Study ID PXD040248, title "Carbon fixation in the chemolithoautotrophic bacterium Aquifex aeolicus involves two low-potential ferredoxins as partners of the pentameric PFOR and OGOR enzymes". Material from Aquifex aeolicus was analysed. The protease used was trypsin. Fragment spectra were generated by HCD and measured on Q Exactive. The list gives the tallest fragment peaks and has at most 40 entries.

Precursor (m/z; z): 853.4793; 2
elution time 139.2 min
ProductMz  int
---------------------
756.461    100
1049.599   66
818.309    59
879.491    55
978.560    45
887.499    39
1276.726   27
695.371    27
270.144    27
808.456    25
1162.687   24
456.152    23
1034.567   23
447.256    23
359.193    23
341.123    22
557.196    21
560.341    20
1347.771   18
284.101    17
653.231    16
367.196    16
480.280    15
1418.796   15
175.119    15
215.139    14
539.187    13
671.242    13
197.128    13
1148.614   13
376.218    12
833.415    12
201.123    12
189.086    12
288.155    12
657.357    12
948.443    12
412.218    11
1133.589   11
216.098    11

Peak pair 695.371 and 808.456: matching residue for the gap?
Subtraction gives 113.085, which matches the residue mass of leucine or isoleucine (L/I) (113.084).

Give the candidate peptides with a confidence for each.
STVAANLAVALSQLGYK
Conf.: 99%

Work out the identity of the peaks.
y10+ at 1049.599, y8+ at 879.491, y9+ at 978.560, y12+ at 1276.726, y6+ at 695.371, b3-H2O+ at 270.144, y7+ at 808.456, y11+ at 1162.687, b4+ at 359.193, y13+ at 1347.771, y3+ at 367.196, y4+ at 480.280, y14+ at 1418.796, internal-TV at 201.123, b2+ at 189.086, b3+ at 288.155, b7+ at 657.357, b5-H2O+ at 412.218, internal-SQ at 216.098

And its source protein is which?
Iron-sulfur cluster carrier protein (mrp, O66946), residues 127 to 143.

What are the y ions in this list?
y3, y4, y6, y7, y8, y9, y10, y11, y12, y13 and y14.

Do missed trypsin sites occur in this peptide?
No.

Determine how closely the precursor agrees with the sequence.
Computed m/z 853.4778, giving +1.8 ppm error.